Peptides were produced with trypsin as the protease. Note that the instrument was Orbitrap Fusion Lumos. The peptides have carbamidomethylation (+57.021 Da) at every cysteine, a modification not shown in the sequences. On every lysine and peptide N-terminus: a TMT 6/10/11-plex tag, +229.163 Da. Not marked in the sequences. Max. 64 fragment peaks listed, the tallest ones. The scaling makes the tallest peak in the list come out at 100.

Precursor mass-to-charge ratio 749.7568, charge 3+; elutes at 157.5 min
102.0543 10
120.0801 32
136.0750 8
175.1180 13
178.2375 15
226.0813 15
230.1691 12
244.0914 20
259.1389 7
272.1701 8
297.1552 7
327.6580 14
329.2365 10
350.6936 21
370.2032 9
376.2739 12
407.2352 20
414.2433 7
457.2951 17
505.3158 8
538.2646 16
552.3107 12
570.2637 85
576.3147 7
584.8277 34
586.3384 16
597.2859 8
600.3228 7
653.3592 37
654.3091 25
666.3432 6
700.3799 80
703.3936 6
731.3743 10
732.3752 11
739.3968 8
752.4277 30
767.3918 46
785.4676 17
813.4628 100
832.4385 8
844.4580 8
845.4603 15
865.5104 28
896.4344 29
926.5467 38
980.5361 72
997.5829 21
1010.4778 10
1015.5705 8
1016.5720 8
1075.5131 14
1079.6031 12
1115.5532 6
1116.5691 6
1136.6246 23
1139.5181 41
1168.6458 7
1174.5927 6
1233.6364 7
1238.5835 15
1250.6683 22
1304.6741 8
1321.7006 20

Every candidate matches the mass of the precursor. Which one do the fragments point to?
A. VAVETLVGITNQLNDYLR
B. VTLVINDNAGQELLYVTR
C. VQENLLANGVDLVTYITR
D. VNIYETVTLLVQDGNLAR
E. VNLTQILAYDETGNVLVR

Answer: C
Matching b and y ions: 2 for A, 2 for B, 18 for C, 2 for D and 3 for E.

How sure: firm
Peak labels:
102.0543 E immonium
136.0750 Y immonium
175.1180 y(1)
226.0813 int EN-H2O
230.1691 intact tag
244.0914 int EN
259.1389 y(2)-NH3
329.2365 b(1)
457.2951 b(2)
552.3107 y(4)
586.3384 b(3)
653.3592 y(5)
700.3799 b(4)
752.4277 y(6)
785.4676 a(5)
813.4628 b(5)
865.5104 y(7)
926.5467 b(6)
980.5361 y(8)
997.5829 b(7)
1079.6031 y(9)
1136.6246 y(10)
1168.6458 b(9)
1233.6364 y(11)-NH3
1250.6683 y(11)
1304.6741 y(12)-NH3
1321.7006 y(12)
Apparently also in the isolation window: ELDSGLAESVSTLIWAAPR (3+, m/z 748.74): y(2) 272.1701, y(4) 414.2433, y(5) 600.3228, b(5) 731.3743, b(6) 844.4580